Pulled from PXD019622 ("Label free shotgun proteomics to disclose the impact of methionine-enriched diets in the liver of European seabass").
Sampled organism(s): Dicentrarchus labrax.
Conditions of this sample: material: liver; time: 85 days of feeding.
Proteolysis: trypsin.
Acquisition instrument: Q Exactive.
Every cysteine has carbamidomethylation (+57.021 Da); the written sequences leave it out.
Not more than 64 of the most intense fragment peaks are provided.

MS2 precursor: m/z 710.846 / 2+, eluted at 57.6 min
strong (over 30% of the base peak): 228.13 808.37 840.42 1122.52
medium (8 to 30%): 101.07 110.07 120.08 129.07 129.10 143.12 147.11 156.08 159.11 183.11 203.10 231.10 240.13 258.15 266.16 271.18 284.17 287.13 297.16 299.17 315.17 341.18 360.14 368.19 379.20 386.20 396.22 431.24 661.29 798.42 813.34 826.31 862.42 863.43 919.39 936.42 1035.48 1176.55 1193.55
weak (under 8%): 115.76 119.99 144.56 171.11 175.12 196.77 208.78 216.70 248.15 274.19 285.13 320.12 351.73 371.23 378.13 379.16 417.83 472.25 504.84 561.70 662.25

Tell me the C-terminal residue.
K = lysine.

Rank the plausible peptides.
GAVASVQFDDFHK
Estimated confidence: very high

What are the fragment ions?
* 101.07 = a2+
* 110.07 = imm(H)
* 120.08 = imm(F)
* 129.07 = b2+
* 129.10 = y1-H2O+
* 143.12 = int(AV-CO)
* 147.11 = y1+
* 171.11 = int(AV)
* 228.13 = b3+
* 240.13 = int(VAS-H2O)
* 258.15 = int(VAS)
* 266.16 = y2-H2O+
* 271.18 = a4+
* 284.17 = y2+
* 285.13 = int(FH)
* 297.16 = int(SVQ-H2O)
* 299.17 = b4+
* 315.17 = int(SVQ)
* 368.19 = b5-H2O+
* 378.13 = int(FDD)
* 386.20 = b5+
* 431.24 = y3+
* 661.29 = y5+
* 808.37 = y6+
* 919.39 = y7-NH3+
* 936.42 = y7+
* 1035.48 = y8+
* 1122.52 = y9+
* 1193.55 = y10+

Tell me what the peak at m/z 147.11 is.
The peak at m/z 147.11 is the ion y1+, which here means the last residue (K), charge 1+.

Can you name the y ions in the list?
y1, y2, y3, y5, y6, y7, y8, y9 and y10.

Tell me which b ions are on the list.
b2, b3, b4 and b5.

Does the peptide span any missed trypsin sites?
Missed sites: 0.